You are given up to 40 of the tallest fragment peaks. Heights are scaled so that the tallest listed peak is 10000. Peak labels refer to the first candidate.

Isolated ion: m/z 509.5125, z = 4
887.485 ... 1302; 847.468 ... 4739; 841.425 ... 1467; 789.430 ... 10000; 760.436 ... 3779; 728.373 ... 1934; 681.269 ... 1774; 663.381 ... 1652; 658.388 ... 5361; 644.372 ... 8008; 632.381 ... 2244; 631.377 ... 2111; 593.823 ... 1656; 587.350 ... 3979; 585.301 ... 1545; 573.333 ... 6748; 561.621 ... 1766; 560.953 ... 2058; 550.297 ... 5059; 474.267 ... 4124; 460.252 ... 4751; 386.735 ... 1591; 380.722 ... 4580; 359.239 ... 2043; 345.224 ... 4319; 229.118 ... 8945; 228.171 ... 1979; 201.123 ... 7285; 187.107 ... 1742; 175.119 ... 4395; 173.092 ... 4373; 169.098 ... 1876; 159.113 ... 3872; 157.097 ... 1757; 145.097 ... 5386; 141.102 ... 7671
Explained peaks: 175.12 [y1 +R]; 345.22 [y3 +VA]; 460.25 [y4 +D]; 573.33 [y5 +L]; 644.37 [y6 +A]; 386.74 [y7++ +K]; 887.49 [y8 +D]; 593.82 [y11++ +ADI]; 560.95 [y15+++]; 187.11 [b2 +VS]; 585.30 [y11-NH3++]; 169.10 [b2-H2O]; 159.11 [a2]; 681.27 [int PEHMAD]
Sequence: VSPAPEHMADIDKALDVAR - 0.99
PTMs: none
Molecular formula: C87H143N25O29S
Calculated mass: 2034.0204 Da
Matched intensity: 33%
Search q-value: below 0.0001
Protein match: UDP-2,3-diacylglucosamine pyrophosphatase LpxI (lpxI, Q9A716)
Residues: 142-160
Order taken from the database: V1-S2, P3-A4, P5-M8, A9-I11, V17-A18

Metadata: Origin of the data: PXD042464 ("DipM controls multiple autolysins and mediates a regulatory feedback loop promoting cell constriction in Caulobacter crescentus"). Organism of origin: Caulobacter vibrioides. Conditions of this sample: strain: NA1000 derivative; material: cells; extract: anti-FLAG co-immunoprecipitation after formaldehyde crosslinking. enzyme=trypsin. How were the spectra acquired? On Q Exactive Plus, using HCD.